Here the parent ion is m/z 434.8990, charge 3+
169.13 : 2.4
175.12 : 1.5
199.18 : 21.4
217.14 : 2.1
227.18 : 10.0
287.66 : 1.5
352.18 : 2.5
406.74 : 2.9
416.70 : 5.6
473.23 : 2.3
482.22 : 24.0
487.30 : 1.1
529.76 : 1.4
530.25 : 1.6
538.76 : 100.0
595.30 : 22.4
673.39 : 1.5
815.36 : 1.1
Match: LLLMEEEGGRR
Match confidence: secure, 99%
Elemental formula: C54H95N17O18S
Theoretical neutral mass: 1301.6762 Da
Precursor mass error: -0.8 ppm
Intensity explained: 94%
Cleavages seen: 7 of 10
Fragment annotation:
175.12: y1
287.66: y5^2
352.18: y6^2
416.70: y7^2
482.22: y8^2
538.76: y9^2
595.30: y10^2
227.18: b2
815.36: y7-NH3
529.76: y9-H2O^2
530.25: y9-NH3^2
199.18: a2

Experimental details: Sample details: run type: standard. Fragmented using HCD. These are synthetic peptides, not a digest.